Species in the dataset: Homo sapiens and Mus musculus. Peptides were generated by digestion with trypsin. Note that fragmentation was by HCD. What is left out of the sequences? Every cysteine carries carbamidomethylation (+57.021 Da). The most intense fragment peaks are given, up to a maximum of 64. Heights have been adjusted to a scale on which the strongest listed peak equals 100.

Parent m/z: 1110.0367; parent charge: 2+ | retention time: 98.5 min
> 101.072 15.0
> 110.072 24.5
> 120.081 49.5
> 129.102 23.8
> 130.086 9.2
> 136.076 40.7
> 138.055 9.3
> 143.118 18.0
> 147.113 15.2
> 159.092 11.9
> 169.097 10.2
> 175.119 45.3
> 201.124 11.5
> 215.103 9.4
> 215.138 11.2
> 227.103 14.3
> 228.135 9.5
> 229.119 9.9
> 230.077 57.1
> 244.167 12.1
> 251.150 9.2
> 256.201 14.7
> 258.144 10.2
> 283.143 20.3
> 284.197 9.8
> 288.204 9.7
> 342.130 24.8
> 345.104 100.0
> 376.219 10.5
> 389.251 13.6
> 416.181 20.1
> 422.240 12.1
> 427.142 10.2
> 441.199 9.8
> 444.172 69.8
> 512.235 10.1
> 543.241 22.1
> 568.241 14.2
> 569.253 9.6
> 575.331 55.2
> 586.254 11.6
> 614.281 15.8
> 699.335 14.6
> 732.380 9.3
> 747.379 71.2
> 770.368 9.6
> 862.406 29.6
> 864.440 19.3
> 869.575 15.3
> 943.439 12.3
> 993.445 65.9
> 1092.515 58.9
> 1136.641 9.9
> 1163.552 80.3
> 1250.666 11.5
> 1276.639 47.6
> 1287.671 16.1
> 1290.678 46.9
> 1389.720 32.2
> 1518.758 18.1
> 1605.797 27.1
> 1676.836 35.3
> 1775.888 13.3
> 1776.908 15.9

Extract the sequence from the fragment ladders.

The uncharged mass of the precursor at m/z 1110.0367 (2+) is 2218.059 Da.

Starting from water plus a proton (19.018), the y series reads from the C-terminus:
y1 175.119: +156.101 = R
y2 288.204: +113.085 = L/I
y3 389.251: +101.047 = T
y4 575.331: +186.080 = W
y6 747.379: +172.048 = possibly D + G (order not shown)
y7 862.406: +115.027 = D
y8 993.445: +131.039 = M
y9 1092.515: +99.070 = V
y10 1163.552: +71.037 = A
y11 1276.639: +113.087 = L/I
y12 1389.720: +113.081 = L/I
y13 1518.758: +129.038 = E
y14 1605.797: +87.039 = S
y15 1676.836: +71.039 = A
y16 1775.888: +99.052 = V
The last y ion falls 443.18 short of MH+, which corresponds to an unresolved gap

From a start of one proton (1.007), the b ions read from the N-terminal end:
b2 230.077: +229.070 = possibly D + N (order not shown)
b3 345.104: +115.027 = D
b4 444.172: +99.068 = V
b5 543.241: +99.069 = V
b6 614.281: +71.040 = A
b 943.439: +329.158 = an unresolved gap

These singly charged ions give only part of the sequence: <229.070>DVVASELLAVMD<172.048>WTLR. Read L as L or I.

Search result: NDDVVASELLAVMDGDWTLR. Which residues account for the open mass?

229.070 Da is ND, whose residues add up to 229.070.
172.048 Da is GD, whose residues add up to 172.048.
The whole peptide comes to 2218.058 Da, against 2218.059 measured.

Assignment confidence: high
Fragment ions:
b3: 345.104
y10: 1163.552
y6: 747.379
b4: 444.172
y8: 993.445
y9: 1092.515
b2: 230.077
y4: 575.331
y11: 1276.639
y1: 175.119
y15: 1676.836
y12: 1389.720
y7: 862.406
y14: 1605.797
b5: 543.241
a4: 416.181
y13: 1518.758
b6: 614.281
y3: 389.251
y16: 1775.888
b9: 943.439
imm. W: 159.092
internal TL: 215.138
b4-NH3: 427.142
internal VAS: 258.144
internal LAV: 284.197
y2: 288.204
internal DV: 215.103